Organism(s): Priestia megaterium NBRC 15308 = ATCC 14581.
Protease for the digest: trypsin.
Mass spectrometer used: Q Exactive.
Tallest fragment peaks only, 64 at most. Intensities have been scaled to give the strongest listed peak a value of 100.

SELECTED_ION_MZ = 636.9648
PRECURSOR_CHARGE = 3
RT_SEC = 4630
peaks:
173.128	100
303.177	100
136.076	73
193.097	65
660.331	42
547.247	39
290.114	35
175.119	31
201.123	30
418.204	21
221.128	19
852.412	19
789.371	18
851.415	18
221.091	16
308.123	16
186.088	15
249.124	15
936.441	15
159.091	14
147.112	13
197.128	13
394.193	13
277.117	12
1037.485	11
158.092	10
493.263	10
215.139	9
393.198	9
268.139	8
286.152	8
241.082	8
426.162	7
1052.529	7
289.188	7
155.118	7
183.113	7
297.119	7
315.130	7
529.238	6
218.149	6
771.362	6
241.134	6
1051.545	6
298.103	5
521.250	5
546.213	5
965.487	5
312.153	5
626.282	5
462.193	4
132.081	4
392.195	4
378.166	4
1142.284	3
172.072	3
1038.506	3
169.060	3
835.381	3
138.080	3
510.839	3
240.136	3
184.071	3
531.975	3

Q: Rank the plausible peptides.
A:
#1 SLEEGQEVTFEIEDGAR	very strong

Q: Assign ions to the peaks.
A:
158.092 y1-NH3
173.128 a2
175.119 y1
183.113 b2-H2O
186.088 GQ internal
201.123 b2
221.128 TF-CO internal
249.124 TF internal
277.117 FE internal
286.152 y3-NH3
297.119 EGQ-H2O internal
303.177 y3
312.153 b3-H2O
315.130 EGQ internal
378.166 TFE internal
418.204 y4
529.238 y5-H2O
547.247 y5
626.282 b6-H2O
660.331 y6
771.362 y7-H2O
789.371 y7
936.441 y8
1037.485 y9

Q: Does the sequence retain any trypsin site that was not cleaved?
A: Zero missed sites.